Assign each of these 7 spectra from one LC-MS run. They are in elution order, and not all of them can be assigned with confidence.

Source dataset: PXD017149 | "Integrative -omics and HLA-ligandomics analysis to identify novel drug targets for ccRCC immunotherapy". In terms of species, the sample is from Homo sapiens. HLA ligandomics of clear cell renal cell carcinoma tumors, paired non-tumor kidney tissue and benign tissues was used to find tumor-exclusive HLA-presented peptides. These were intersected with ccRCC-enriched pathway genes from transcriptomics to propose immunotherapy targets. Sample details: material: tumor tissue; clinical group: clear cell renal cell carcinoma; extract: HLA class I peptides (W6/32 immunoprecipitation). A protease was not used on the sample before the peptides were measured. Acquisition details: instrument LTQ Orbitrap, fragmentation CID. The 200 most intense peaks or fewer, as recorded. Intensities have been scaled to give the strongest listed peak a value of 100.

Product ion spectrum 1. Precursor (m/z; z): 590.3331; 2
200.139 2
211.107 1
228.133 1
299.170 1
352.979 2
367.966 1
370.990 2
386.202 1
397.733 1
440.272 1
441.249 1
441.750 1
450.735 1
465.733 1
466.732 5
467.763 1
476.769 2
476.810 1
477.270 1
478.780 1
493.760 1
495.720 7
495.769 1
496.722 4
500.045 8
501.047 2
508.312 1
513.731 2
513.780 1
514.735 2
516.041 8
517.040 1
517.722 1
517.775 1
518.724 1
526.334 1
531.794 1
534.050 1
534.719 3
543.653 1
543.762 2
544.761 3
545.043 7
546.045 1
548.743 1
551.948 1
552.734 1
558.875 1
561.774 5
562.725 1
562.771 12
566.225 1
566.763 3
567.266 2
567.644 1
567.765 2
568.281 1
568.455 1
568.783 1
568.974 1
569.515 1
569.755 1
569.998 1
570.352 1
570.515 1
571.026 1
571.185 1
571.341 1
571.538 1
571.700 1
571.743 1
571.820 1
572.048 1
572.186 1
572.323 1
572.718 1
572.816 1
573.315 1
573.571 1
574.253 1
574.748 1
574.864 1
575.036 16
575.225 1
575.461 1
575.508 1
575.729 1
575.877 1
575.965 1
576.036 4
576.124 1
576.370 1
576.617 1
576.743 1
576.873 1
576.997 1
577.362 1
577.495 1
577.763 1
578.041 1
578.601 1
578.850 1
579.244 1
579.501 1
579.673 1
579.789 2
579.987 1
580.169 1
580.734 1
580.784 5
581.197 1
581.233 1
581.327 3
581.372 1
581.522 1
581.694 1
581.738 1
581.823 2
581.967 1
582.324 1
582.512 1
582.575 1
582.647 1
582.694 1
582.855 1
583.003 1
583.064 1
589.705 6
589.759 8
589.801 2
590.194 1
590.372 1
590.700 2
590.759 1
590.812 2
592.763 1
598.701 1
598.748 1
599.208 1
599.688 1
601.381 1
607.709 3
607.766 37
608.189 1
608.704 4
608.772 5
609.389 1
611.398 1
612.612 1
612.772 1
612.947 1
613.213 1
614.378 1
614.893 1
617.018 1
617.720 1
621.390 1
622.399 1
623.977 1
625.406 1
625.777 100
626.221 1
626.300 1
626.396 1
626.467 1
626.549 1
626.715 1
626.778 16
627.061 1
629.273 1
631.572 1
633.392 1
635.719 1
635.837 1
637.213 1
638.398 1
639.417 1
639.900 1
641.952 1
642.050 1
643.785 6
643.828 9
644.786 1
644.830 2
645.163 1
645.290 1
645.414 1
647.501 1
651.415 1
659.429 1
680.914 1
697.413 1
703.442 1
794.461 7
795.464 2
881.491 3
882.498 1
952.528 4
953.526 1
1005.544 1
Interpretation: NIASPGTVHKR (0.90)
Chemical formula: C50H86N18O15
Precursor error: -0.3 ppm
Annotation: a(2) (200.139) | b(2)-NH3 (211.107) | b(2) (228.133) | b(3) (299.170) | b(4) (386.202) | y(7)++ (397.733) | y(3) (440.272) | y(8)++ (441.249) | y(8)++ isotope (441.750) | y(9)-H2O++ (467.763) | y(9)++ (476.769) | y(9)++ isotope (477.270) | precursor-H2O++ (581.327) | y(6) (697.413) | y(7) (794.461) | y(7) isotope (795.464) | y(8) (881.491) | y(8) isotope (882.498) | y(9) (952.528) | y(9) isotope (953.526) | b(10) (1005.544)

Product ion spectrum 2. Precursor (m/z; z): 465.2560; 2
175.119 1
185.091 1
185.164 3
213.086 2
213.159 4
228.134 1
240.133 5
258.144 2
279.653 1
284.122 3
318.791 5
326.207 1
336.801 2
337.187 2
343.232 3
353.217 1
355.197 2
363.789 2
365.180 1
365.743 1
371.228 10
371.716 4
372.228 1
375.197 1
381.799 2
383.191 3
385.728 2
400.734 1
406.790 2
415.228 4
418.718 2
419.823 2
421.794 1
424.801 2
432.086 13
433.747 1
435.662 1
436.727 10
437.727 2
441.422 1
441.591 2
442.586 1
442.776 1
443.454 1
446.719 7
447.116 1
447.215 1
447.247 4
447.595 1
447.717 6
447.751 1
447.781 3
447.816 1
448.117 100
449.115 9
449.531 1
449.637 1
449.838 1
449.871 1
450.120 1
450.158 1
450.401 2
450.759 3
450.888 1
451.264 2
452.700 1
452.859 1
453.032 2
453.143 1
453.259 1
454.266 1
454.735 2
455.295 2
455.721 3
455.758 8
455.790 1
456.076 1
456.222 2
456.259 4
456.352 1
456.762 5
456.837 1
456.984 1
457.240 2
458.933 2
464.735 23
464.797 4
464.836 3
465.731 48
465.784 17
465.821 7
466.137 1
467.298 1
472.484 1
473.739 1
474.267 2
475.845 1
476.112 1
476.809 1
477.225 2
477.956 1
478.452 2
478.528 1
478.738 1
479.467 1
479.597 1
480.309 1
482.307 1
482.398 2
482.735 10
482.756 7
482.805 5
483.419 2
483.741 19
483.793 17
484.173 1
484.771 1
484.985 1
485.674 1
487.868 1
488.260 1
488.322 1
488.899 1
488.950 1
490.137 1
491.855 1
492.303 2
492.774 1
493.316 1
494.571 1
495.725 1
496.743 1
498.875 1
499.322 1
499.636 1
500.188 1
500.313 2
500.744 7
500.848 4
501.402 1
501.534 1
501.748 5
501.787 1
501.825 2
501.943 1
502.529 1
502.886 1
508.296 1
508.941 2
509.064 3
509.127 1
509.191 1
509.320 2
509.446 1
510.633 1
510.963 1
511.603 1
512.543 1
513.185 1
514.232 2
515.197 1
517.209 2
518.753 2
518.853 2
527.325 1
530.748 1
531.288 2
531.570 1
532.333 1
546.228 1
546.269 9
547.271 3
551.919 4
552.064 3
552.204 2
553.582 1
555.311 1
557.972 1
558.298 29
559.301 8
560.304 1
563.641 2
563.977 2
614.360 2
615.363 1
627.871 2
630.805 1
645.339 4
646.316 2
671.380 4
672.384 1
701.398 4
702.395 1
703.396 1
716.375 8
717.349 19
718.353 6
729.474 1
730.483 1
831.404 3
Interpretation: LVADGVAER (0.90)
Chemical formula: C39H68N12O14
Precursor error: -0.4 ppm
Annotation: y(1) (175.119) | a(2) (185.164) | b(2) (213.159) | y(3) (375.197) | y(4)-H2O (456.259) | y(4)-NH3 (457.240) | y(4) (474.267) | y(5) (531.288) | b(6) (555.311) | y(6) (646.316) | y(7) (717.349) | y(7) isotope (718.353)

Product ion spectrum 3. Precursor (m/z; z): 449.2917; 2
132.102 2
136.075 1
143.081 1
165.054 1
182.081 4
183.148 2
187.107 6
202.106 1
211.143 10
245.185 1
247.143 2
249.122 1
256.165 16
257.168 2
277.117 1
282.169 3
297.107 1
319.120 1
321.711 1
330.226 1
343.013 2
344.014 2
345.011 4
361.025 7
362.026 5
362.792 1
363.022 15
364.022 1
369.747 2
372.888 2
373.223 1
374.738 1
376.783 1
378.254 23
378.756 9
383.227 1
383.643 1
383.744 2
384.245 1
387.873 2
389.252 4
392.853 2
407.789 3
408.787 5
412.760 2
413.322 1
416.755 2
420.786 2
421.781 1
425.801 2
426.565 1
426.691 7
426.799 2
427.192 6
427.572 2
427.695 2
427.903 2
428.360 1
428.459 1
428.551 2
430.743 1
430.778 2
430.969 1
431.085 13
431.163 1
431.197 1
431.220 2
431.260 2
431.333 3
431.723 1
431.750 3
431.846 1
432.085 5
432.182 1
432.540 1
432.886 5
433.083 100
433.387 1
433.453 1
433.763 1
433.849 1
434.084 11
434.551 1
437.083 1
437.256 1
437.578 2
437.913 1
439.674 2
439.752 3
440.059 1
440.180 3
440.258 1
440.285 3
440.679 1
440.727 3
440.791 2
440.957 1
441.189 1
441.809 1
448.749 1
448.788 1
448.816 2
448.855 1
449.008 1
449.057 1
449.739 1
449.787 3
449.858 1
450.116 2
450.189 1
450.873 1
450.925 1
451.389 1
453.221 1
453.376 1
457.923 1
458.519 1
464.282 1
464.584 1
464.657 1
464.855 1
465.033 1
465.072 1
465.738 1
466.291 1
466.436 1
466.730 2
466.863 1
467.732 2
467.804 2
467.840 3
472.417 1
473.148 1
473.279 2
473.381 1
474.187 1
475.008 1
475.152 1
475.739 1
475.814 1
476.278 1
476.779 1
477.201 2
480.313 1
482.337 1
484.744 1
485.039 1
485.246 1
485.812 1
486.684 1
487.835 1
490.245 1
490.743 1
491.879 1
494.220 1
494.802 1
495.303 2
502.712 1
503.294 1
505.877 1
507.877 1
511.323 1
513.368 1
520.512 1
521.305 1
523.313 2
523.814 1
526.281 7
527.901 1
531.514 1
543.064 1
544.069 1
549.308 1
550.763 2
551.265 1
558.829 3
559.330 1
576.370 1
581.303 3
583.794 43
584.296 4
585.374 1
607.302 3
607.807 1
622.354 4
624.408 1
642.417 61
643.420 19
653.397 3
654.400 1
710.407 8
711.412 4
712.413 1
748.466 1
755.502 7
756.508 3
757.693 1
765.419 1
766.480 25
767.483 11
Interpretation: AALPKATIL (0.60)
Annotation: y(1) (132.102) | b(2) (143.081) | y(2) (245.185) | b(3) (256.165) | b(3) isotope (257.168) | y(6)++ (321.711) | b(8)-H2O++ (374.738) | y(7)++ (378.254) | y(7)++ isotope (378.756) | b(8)++ (383.744) | b(8)++ isotope (384.245) | precursor-H2O++ (440.285) | precursor-H2O++ isotope (440.791) | b(5)-NH3 (464.282) | internal-PKATI (511.323) | y(6)-H2O (624.408) | y(6) (642.417) | y(6) isotope (643.420) | b(7) (653.397) | b(7) isotope (654.400) | b(8)-H2O (748.466) | y(7) (755.502) | y(7) isotope (756.508) | b(8) (766.480) | b(8) isotope (767.483)

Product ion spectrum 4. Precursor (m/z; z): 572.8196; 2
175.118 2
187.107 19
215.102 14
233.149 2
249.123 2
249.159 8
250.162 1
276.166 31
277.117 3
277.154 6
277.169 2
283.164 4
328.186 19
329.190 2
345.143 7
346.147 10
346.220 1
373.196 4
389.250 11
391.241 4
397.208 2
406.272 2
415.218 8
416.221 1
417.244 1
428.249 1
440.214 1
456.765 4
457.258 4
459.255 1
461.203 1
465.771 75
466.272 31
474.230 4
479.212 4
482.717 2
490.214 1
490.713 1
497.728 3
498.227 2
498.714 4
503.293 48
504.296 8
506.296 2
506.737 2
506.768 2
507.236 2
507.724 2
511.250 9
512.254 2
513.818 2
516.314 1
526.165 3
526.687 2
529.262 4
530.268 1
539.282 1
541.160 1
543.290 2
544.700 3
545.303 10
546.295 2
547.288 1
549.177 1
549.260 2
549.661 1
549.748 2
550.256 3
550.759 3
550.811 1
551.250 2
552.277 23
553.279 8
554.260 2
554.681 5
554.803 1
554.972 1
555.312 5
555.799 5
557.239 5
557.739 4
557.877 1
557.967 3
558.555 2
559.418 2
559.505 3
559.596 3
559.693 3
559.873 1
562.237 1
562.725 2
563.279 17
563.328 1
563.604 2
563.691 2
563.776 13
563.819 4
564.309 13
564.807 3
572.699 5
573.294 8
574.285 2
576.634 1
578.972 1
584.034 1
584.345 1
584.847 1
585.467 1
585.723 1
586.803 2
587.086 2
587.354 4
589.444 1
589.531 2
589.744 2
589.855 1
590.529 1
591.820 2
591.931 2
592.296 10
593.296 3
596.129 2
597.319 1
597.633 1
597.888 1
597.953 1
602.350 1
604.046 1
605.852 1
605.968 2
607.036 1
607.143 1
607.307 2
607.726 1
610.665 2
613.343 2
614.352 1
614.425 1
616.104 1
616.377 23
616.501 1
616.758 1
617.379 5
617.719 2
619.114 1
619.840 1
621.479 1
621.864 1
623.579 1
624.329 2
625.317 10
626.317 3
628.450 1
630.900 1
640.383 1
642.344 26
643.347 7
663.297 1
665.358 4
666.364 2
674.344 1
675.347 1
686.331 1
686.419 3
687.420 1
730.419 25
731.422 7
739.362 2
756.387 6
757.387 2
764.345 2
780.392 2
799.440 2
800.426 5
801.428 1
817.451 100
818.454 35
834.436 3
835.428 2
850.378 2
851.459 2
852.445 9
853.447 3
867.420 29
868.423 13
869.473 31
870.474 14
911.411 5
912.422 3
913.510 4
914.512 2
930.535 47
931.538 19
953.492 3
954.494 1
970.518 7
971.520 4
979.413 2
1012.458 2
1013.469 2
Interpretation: DVISNINITR (0.99)
Chemical formula: C48H85N15O17
Precursor error: -0.1 ppm
Annotation: y(1) (175.118) | a(2) (187.107) | b(2) (215.102) | y(2) (276.166) | y(2) isotope (277.169) | b(3) (328.186) | b(3) isotope (329.190) | y(3) (389.250) | b(4)-H2O (397.208) | b(4) (415.218) | b(4) isotope (416.221) | internal-ISNI (428.249) | y(8)-H2O++ (456.765) | y(8)-NH3++ (457.258) | y(8)++ (465.771) | y(8)++ isotope (466.272) | y(4) (503.293) | y(4) isotope (504.296) | y(9)-H2O++ (506.296) | b(5)-H2O (511.250) | b(5)-H2O isotope (512.254) | b(5) (529.262) | b(5) isotope (530.268) | precursor-NH3++ (564.309) | precursor-NH3++ isotope (564.807) | a(6) (614.352) | y(5) (616.377) | y(5) isotope (617.379) | b(6)-H2O (624.329) | b(6)-NH3 (625.317) | b(6)-NH3 isotope (626.317) | b(6) (642.344) | b(6) isotope (643.347) | y(6) (730.419) | y(6) isotope (731.422) | b(7)-NH3 (739.362) | b(7) (756.387) | b(7) isotope (757.387) | y(7)-H2O (799.440) | y(7)-NH3 (800.426) | y(7)-NH3 isotope (801.428) | y(7) (817.451) | y(7) isotope (818.454) | b(8)-H2O (851.459) | b(8)-NH3 (852.445) | b(8)-NH3 isotope (853.447) | b(8) (869.473) | b(8) isotope (870.474) | y(8)-NH3 (913.510) | y(8)-NH3 isotope (914.512) | y(8) (930.535) | y(8) isotope (931.538) | b(9)-NH3 (953.492) | b(9)-NH3 isotope (954.494) | b(9) (970.518) | b(9) isotope (971.520)
Apparently also in the isolation window: FEKEETFTL, charge 2, m/z 572.28; its peaks: y(2) (233.149) | b(2) (277.117) | b(5) (663.297) | b(6) (764.345) | b(7) (911.411) | b(8) (1012.458)

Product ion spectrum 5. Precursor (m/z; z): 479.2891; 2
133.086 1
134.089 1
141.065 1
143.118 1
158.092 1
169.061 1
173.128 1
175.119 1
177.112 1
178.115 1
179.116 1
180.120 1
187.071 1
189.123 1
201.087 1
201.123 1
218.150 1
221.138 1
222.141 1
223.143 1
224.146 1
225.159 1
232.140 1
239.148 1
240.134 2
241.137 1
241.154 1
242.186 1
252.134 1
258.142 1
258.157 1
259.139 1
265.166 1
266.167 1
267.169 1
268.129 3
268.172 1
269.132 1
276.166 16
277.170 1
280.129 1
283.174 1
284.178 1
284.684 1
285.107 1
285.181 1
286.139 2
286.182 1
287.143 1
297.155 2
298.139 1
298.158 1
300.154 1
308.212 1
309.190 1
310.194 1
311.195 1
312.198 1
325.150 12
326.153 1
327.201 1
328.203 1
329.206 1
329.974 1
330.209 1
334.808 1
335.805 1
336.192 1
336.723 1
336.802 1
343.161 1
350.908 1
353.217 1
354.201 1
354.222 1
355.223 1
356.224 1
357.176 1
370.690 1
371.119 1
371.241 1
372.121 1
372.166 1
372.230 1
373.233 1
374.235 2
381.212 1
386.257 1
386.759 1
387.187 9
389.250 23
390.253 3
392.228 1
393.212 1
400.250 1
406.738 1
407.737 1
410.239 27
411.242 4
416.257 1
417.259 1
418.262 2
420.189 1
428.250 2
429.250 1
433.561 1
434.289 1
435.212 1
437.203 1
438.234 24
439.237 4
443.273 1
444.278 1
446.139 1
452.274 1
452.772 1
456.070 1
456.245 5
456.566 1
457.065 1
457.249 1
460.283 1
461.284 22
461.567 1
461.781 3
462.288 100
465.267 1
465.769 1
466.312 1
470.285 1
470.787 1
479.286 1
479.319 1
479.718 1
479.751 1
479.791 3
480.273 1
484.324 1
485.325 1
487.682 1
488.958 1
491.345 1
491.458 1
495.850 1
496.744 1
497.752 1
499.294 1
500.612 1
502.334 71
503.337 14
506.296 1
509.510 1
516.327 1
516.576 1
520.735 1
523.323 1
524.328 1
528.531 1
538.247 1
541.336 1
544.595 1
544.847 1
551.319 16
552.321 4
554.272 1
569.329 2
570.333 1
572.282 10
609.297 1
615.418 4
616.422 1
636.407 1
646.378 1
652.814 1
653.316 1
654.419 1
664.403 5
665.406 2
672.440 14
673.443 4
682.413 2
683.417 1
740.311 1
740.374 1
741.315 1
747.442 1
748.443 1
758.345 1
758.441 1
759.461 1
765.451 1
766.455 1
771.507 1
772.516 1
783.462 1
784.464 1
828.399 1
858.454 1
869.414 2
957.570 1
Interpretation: EGVGILLTR (0.99)
Chemical formula: C42H76N12O13
Precursor error: -1.9 ppm
Annotation: y(1)-NH3 (158.092) | b(2)-H2O (169.061) | y(1) (175.119) | b(2) (187.071) | a(3) (258.142) | y(2)-H2O (258.157) | y(2)-NH3 (259.139) | b(3)-H2O (268.129) | b(3)-H2O isotope (269.132) | y(2) (276.166) | y(2) isotope (277.170) | b(3) (286.139) | b(3) isotope (287.143) | y(5)++ (308.212) | b(4)-H2O (325.150) | b(4)-H2O isotope (326.153) | internal-GVGI (327.201) | y(6)++ (336.723) | b(4) (343.161) | y(3)-H2O (371.241) | y(7)++ (386.257) | y(7)++ isotope (386.759) | y(3) (389.250) | y(3) isotope (390.253) | a(5) (428.250) | a(5) isotope (429.250) | b(5)-H2O (438.234) | b(5)-H2O isotope (439.237) | b(5) (456.245) | b(5) isotope (457.249) | precursor-H2O++ (470.285) | precursor-H2O++ isotope (470.787) | precursor++ (479.286) | y(4)-H2O (484.324) | y(4)-H2O isotope (485.325) | y(4) (502.334) | y(4) isotope (503.337) | a(6) (541.336) | b(6)-H2O (551.319) | b(6)-H2O isotope (552.321) | b(6) (569.329) | b(6) isotope (570.333) | y(5) (615.418) | y(5) isotope (616.422) | a(7) (654.419) | b(7)-H2O (664.403) | b(7)-H2O isotope (665.406) | y(6) (672.440) | y(6) isotope (673.443) | b(7) (682.413) | b(7) isotope (683.417) | b(8)-H2O (765.451) | b(8)-H2O isotope (766.455) | y(7) (771.507) | y(7) isotope (772.516) | b(8) (783.462) | b(8) isotope (784.464) | precursor (957.570)

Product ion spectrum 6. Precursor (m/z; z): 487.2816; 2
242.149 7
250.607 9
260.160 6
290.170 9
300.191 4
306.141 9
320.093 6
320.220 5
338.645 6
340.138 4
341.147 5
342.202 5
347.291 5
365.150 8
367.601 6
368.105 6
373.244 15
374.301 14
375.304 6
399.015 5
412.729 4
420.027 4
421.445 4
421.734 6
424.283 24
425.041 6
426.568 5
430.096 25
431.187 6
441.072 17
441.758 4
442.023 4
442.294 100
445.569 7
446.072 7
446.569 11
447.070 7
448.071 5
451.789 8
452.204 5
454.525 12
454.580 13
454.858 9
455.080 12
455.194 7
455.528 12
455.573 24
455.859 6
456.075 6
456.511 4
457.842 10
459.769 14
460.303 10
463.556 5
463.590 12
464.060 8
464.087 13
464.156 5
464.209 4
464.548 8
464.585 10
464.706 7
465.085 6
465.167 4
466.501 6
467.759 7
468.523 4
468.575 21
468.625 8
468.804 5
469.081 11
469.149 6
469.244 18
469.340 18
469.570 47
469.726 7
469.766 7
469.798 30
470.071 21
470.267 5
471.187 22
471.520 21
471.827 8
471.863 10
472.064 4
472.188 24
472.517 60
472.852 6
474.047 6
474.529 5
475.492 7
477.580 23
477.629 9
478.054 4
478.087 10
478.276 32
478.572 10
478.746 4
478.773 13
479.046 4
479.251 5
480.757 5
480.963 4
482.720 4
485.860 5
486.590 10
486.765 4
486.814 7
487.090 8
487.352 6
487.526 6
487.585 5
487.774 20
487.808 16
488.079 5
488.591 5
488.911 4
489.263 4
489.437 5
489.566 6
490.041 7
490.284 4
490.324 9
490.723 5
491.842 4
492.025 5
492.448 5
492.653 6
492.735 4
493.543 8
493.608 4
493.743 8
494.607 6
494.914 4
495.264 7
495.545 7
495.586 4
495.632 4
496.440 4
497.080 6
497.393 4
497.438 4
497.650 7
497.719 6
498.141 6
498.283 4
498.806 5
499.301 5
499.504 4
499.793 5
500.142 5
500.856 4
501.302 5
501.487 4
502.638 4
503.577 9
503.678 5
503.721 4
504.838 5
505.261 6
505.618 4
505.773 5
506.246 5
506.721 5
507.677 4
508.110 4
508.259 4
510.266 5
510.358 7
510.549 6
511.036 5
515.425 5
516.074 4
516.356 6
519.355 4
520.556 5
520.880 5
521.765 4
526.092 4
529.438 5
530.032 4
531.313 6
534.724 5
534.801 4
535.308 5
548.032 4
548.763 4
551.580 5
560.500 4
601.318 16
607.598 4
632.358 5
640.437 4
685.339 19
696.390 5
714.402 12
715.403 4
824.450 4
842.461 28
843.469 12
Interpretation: ILDTGTIQL (0.90)
Chemical formula: C43H76N10O15
Precursor error: -0.5 ppm
Annotation: y(2)-H2O (242.149) | y(2) (260.160) | b(3) (342.202) | y(3) (373.244) | precursor-H2O++ (478.276) | precursor-H2O++ isotope (478.773) | y(5) (531.313) | b(6) (601.318) | y(6) (632.358) | b(7)-H2O (696.390) | b(7) (714.402) | b(7) isotope (715.403) | b(8)-H2O (824.450) | b(8) (842.461) | b(8) isotope (843.469)

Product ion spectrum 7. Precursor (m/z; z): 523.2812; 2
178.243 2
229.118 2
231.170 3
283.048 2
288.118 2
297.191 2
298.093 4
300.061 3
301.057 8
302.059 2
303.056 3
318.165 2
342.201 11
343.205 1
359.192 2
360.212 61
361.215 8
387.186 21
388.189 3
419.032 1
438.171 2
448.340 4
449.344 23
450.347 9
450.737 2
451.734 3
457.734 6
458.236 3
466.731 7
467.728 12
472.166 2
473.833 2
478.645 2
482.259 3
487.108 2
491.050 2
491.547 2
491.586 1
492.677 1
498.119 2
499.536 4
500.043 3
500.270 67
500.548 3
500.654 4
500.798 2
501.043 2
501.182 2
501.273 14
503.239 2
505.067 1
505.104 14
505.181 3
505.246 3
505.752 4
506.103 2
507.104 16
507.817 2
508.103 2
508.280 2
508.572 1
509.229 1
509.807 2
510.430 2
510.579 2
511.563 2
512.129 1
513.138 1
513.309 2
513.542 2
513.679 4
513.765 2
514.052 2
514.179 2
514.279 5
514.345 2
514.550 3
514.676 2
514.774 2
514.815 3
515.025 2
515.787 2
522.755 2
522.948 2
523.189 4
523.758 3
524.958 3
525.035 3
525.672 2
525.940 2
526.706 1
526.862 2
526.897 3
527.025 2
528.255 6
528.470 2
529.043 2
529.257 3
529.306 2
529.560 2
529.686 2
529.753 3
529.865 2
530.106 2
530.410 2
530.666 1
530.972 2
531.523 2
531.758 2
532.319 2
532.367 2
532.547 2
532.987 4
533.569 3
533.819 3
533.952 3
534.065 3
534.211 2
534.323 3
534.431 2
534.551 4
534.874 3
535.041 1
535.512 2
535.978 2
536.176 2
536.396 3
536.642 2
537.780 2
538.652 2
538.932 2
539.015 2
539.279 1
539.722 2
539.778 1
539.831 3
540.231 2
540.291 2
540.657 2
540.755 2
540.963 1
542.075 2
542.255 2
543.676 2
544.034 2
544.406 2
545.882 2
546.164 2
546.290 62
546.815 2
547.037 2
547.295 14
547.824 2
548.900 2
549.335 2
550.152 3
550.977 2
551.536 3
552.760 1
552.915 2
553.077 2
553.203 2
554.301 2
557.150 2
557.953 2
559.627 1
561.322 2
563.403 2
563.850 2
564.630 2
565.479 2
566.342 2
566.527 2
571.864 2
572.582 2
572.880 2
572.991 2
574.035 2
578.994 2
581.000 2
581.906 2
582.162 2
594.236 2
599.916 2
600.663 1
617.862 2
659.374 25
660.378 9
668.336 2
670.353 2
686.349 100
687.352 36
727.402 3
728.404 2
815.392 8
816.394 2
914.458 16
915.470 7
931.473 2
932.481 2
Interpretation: SEAVIWEVL (0.99)
Chemical formula: C49H76N10O15
Precursor error: -1.3 ppm
Annotation: internal-EV (229.118) | y(2) (231.170) | b(3) (288.118) | y(3)-H2O (342.201) | y(3)-H2O isotope (343.205) | a(4) (359.192) | y(3) (360.212) | y(3) isotope (361.215) | b(4) (387.186) | b(4) isotope (388.189) | b(5)-H2O (482.259) | b(5) (500.270) | precursor-H2O++ (514.279) | y(4) (546.290) | y(4) isotope (547.295) | y(5) (659.374) | y(5) isotope (660.378) | b(6)-H2O (668.336) | b(6) (686.349) | b(6) isotope (687.352) | b(7) (815.392) | b(7) isotope (816.394) | b(8) (914.458)